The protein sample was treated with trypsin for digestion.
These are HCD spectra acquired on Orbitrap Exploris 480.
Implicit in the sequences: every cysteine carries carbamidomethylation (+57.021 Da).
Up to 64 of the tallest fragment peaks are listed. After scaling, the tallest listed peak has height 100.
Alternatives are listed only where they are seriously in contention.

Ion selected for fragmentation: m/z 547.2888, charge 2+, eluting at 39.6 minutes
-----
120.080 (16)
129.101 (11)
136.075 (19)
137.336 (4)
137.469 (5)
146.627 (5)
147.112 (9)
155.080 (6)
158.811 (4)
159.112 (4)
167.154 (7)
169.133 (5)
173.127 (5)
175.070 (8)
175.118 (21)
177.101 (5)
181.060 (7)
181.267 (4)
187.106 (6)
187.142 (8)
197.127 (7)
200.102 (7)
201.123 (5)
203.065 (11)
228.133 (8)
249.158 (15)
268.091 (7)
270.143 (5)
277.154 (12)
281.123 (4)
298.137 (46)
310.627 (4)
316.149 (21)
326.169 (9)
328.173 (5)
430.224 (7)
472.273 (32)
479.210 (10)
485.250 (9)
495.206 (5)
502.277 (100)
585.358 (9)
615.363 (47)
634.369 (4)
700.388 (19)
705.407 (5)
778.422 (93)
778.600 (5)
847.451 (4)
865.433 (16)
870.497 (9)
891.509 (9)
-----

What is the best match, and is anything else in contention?
DSIYIPMVR, probability 98%

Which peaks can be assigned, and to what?
136.08 is imm Y | 173.13 is internal SI-CO | 175.07 is a2 | 175.12 is y1 | 201.12 is internal SI | 203.07 is b2 | 249.16 is internal IY-CO | 277.15 is internal IY | 298.14 is b3-H2O | 316.15 is b3 | 479.21 is b4 | 485.25 is y4-NH3 | 502.28 is y4 | 615.36 is y5 | 778.42 is y6 | 891.51 is y7

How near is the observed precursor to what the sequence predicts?
Using the theoretical m/z of 547.2892, one obtains an error of -0.7 ppm.

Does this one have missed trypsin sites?
Zero.

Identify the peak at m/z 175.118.
The ion at m/z 175.118 is y1, corresponding to the last residue (R), charge 1+.